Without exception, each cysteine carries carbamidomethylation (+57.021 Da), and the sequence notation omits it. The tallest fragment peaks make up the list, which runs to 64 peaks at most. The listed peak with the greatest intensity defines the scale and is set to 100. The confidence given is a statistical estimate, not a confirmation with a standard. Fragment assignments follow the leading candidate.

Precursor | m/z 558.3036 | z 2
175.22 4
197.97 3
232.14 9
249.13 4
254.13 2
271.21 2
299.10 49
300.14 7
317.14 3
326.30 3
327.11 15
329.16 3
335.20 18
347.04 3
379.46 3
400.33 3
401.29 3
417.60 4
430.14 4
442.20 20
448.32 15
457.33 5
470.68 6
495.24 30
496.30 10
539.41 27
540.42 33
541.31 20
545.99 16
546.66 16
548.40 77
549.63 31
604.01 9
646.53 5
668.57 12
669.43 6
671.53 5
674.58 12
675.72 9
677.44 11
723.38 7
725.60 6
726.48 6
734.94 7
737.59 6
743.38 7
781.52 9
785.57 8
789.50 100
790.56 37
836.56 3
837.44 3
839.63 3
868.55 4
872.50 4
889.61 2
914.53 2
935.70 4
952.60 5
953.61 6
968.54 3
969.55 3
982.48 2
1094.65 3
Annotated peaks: y3 = 335.20; y4 = 448.32; y6 = 674.58; y7 = 789.50; y8 = 952.60; b2 = 327.11; b3 = 442.20; b6 = 781.52; b7 = 868.55; b8 = 969.55; y3-H2O = 317.14; a2 = 299.10; y7 isotope = 790.56
Candidate: YYDLILSTK, probability 0.99
Molecular formula: C53H82N10O16 | Precursor mass error: +1.5 ppm | Intensity explained: 38% | Observed mass: 1114.593 Da | Order taken from the database: none

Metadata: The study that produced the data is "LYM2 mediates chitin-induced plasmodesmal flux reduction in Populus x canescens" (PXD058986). Organism(s): Populus tremula x Populus alba. The sample: strain: INRA 717-1B4; material: leaf; extract: chitin bead affinity pull-down, SDS-PAGE gel slice in-gel tryptic digest. Proteins were subjected to digestion with trypsin. Acquisition was done on LTQ Orbitrap Velos. MS2 resolution: low (0.5 m/z tolerance).